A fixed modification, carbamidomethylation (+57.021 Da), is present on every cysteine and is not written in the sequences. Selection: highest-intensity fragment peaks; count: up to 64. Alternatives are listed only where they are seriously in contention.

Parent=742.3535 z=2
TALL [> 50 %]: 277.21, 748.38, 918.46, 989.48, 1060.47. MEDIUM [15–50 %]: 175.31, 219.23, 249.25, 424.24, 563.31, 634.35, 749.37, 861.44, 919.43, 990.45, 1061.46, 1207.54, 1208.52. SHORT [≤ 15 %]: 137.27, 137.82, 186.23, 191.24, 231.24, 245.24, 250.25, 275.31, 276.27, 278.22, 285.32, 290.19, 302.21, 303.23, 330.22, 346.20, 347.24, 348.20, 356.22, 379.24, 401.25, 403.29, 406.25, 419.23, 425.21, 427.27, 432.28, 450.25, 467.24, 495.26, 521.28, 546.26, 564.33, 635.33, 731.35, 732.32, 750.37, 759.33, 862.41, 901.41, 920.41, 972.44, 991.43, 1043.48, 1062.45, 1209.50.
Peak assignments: {"175.31": "y1 +R", "290.19": "y2 +D", "403.29": "y3 +L", "563.31": "y4 +C", "634.35": "y5 +A", "748.38": "y6 +N", "861.44": "y7 +L", "918.46": "y8 +G", "989.48": "y9 +A", "1060.47": "y10 +A", "1207.54": "y11 +F", "277.21": "b2 +FE", "424.24": "b3 +F", "495.26": "b4 +A", "546.26": "y4-NH3", "731.35": "y6-NH3", "901.41": "y8-NH3", "972.44": "y9-NH3", "1043.48": "y10-NH3", "406.25": "b3-H2O", "249.25": "a2", "467.24": "a4", "425.21": "b3 isotope", "564.33": "y4 isotope", "635.33": "y5 isotope", "732.32": "y6-NH3 isotope", "749.37": "y6 isotope", "862.41": "y7 isotope", "919.43": "y8 isotope", "990.45": "y9 isotope", "1061.46": "y10 isotope", "1208.52": "y11 isotope"}
Assignment: FEFAAGLNACLDR
Estimated probability: 99%
Theoretical neutral mass: 1482.6925 Da | Error: -0.1 ppm | Intensity explained: 84% | Neutral mass: 1482.692 Da

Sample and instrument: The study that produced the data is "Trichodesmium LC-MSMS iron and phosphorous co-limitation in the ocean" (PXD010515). The material is from Trichodesmium erythraeum IMS101. Sample conditions: strain: IMS101. The peptides come from proteins digested with trypsin. Recorded on Orbitrap Fusion. Fragment m/z values are accurate only to about 0.5.